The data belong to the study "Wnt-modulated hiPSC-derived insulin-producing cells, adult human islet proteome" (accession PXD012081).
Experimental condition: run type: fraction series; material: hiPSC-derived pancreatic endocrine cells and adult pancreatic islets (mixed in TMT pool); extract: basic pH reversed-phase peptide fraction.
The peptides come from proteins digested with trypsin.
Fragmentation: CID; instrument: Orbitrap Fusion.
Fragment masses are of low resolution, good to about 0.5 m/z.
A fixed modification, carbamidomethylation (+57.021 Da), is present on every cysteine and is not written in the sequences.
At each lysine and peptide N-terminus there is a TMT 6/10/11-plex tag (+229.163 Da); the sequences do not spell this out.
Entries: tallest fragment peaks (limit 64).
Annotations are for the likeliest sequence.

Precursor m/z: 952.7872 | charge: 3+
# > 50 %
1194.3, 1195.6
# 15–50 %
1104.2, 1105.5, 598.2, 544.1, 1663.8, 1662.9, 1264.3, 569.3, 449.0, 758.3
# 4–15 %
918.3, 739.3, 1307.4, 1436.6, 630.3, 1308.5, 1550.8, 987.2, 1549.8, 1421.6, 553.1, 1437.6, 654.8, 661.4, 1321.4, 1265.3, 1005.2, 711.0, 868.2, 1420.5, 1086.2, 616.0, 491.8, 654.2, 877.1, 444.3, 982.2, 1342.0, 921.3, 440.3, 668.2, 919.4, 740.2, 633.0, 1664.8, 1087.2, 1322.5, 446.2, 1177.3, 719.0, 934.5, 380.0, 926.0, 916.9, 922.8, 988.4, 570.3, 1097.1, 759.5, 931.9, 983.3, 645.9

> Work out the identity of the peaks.
* 440.3 = y3 +QHR
* 569.3 = y4 +E
* 668.2 = y5 +V
* 739.3 = y6 +A
* 868.2 = y7 +E
* 982.2 = y8 +N
* 491.8 = y8²⁺
* 1194.3 = y10 +PD
* 598.2 = y10²⁺
* 1307.4 = y11 +L
* 654.2 = y11²⁺
* 1436.6 = y12 +E
* 719.0 = y12²⁺
* 877.1 = y15²⁺ +CGV
* 444.3 = b2 +TI
* 630.3 = b4 +GE
* 758.3 = b5 +Q
* 918.3 = b6 +C
* 1005.2 = b7 +S
* 1104.2 = b8 +V
* 1321.4 = b10 +CG
* 661.4 = b10²⁺
* 1420.5 = b11 +V
* 711.0 = b11²⁺
* 1549.8 = b12 +E
* 1662.9 = b13 +L
* 1086.2 = b18-H2O²⁺
* 570.3 = y4 13C
* 759.5 = b5 13C
* 919.4 = b6 13C
* 983.3 = y8 13C
* 1308.5 = y11 13C
* 1322.5 = b10 13C
* 1437.6 = y12 13C
* 1550.8 = b12 13C
* 1663.8 = b13 13C

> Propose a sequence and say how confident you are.
TIGEQCSVCGVELPDNEAVEQHR
How sure: 99%
Other candidates: none

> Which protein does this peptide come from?
Zinc finger and BTB domain-containing protein 16 (ZBTB16, Q05516), residues 401 to 423.

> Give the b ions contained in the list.
b2, b4, b5, b6, b7, b8, b10, b11, b12 and b13.